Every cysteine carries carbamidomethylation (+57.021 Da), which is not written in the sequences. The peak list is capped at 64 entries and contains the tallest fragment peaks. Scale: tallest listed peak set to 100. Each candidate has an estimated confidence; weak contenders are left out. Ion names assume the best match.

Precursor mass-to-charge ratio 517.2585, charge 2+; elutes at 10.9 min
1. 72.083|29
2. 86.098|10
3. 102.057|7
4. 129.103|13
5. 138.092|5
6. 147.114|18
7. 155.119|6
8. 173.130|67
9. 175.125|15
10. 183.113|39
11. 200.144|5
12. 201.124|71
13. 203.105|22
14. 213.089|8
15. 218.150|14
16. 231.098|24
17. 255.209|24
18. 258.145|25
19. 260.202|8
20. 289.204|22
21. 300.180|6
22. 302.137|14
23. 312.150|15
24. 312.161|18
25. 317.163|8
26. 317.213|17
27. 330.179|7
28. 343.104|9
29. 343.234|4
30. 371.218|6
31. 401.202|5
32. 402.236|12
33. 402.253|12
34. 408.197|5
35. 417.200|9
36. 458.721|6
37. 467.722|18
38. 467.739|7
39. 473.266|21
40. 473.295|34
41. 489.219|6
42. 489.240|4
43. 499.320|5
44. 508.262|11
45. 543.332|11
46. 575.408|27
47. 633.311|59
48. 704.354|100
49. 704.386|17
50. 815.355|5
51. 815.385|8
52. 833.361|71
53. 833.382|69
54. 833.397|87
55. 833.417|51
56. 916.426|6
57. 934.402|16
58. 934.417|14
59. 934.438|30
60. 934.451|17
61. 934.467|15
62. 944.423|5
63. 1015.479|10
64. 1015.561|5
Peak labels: Imm-V = 72.083; Imm-L/I = 86.098; a2 = 173.130; b2-H2O = 183.113; b2 = 201.124; internal TE-CO = 203.105; internal TE-H2O = 213.089; internal TE = 231.098; internal TEA = 302.137; b3-H2O = 312.150; y5^2 = 317.163; b4 = 401.202; y3 = 402.253; y7-H2O^2 = 408.197; y7^2 = 417.200; y8-H2O^2 = 458.721; y8^2 = 467.722; p-H2O^2 = 508.262; y5 = 633.311; y6 = 704.354; y7-H2O = 815.385; y7 = 833.397; y8-H2O = 916.426; y8 = 934.438
Interpretation: VTEACANLR, probability 99%
Formula: C41H72N14O15S
Mass error: +0.2 ppm
Cleavages seen: 5 of 8
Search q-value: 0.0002
Observed mass: 1032.502 Da
Order taken from the database: C5-A6, N7-R9

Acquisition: Organism(s): Streptomyces globisporus. Recorded for this sample: material: mycelium; setting: rhizosphere isolate of wild medicinal plants; medium: ISP-4 broth; time: 3 days growth; extract: intracellular proteins, tryptic digest. Protein cleavage by trypsin. The instrument used was TripleTOF 5600.